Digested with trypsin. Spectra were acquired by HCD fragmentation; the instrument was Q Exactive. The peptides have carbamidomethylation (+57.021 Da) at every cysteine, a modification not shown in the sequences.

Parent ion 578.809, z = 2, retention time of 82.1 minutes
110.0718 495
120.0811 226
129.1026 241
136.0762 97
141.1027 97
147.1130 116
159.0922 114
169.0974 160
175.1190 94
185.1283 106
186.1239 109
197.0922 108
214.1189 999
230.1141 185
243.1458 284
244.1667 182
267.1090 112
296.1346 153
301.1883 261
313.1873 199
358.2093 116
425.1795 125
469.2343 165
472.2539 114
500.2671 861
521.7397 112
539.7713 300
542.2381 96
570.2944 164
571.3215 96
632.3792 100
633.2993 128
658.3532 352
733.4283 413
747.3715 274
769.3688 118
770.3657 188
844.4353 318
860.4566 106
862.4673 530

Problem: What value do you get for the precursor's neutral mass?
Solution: 1155.603 Da, where the mass equals 2 times (m/z − 1.00728).

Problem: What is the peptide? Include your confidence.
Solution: VNVWSVNKPN 0.99

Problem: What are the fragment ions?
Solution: 230.11 y_2; 358.21 y_3; 472.25 y_4; 571.32 y_5; 658.35 y_6; 844.44 y_7; 214.12 b_2; 313.19 b_3; 197.09 b_2-NH3; 186.12 a_2; 570.29 precursor-NH3^2+; 159.09 immonium W